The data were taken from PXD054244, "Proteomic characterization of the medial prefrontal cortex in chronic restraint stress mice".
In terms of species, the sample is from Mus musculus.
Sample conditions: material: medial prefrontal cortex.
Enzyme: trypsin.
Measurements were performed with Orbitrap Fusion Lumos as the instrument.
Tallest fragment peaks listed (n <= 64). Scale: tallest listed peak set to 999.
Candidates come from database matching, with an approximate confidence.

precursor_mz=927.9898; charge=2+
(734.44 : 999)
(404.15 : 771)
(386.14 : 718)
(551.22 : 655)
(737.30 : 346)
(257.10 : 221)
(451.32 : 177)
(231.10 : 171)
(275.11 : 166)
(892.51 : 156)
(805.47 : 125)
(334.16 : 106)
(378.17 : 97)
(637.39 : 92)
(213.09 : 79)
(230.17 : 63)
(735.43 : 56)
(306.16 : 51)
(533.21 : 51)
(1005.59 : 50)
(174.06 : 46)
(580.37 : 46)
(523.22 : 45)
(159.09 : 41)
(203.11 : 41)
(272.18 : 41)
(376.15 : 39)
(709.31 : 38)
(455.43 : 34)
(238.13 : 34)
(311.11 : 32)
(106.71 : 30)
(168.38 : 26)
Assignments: y1+ (451.32) | y2+ (580.37) | y3+ (637.39) | y4+ (734.44) | y5+ (805.47) | y6+ (892.51) | y7+ (1005.59) | b1+ (174.06) | b2+ (275.11) | b3+ (404.15) | b4+ (551.22) | b5+ (737.30) | b2-H2O+ (257.10) | b3-H2O+ (386.14) | b4-H2O+ (533.21) | a3+ (376.15) | a5+ (709.31) | internal TE-H2O (213.09) | internal TE (231.10) | internal FW-CO (306.16) | internal FW (334.16) | internal TEF (378.17) | imm. W (159.09)
ID: [+42.0106]-MTEFWLISAPGEK[+304.2071]
Certainty: 0.99
Runners-up: none found
Precursor mass error: +5.0 ppm; Share of listed intensity explained: 93%; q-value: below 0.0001; Source protein: V-type proton ATPase subunit C 1 (Atp6v1c1, Q9Z1G3); Observed mass: 1853.965 Da